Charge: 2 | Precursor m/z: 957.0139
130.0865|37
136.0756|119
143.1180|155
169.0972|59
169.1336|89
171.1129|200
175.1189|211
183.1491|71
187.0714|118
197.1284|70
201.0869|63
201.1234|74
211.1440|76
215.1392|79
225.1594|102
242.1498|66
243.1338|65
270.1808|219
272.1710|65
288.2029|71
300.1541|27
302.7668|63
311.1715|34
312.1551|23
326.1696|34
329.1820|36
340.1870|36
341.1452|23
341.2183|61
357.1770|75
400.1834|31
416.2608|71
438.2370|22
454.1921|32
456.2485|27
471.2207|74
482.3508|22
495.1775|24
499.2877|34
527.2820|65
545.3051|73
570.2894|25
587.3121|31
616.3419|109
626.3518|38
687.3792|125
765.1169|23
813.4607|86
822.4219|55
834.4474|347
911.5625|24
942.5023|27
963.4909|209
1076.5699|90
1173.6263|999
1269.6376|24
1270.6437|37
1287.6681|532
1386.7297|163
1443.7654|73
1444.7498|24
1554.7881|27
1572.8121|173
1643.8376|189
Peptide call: GLVAEGVNPLEFAAEQLR
Confidence: high, 99%
Mods: none
Calculated mass: 1912.0054 Da
Mass error: +4.1 ppm
Explained intensity: 81%
Backbone bonds with an ion: 16 of 17
Stretches of unproven order: G1-L2
Fragment ions:
143.1180,a2
171.1129,b2
175.1189,y1
183.1491,internal-PL-CO
187.0714,internal-EG
201.0869,internal-AE
211.1440,internal-PL
215.1392,internal-LE-CO
242.1498,internal-QL
243.1338,internal-LE
270.1808,b3
288.2029,y2
300.1541,internal-VAE
311.1715,internal-VNP
340.1870,internal-PLE
341.2183,b4
357.1770,internal-VAEG
400.1834,internal-EGVN
416.2608,y3
499.2877,a6
527.2820,b6
545.3051,y4
587.3121,y10^2+
616.3419,y5
626.3518,b7
687.3792,y6
822.4219,y15^2+
834.4474,y7
963.4909,y8
1076.5699,y9
1173.6263,y10
1270.6437,y11-NH3
1287.6681,y11
1386.7297,y12
1443.7654,y13
1554.7881,y14-H2O
1572.8121,y14
1643.8376,y15

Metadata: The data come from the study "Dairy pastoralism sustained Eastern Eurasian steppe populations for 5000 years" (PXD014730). The sample: organism: Homo sapiens (ancient); material: dental calculus; extract: demineralized, SP3 protein extraction. Digestion: trypsin. Measured on Q Exactive.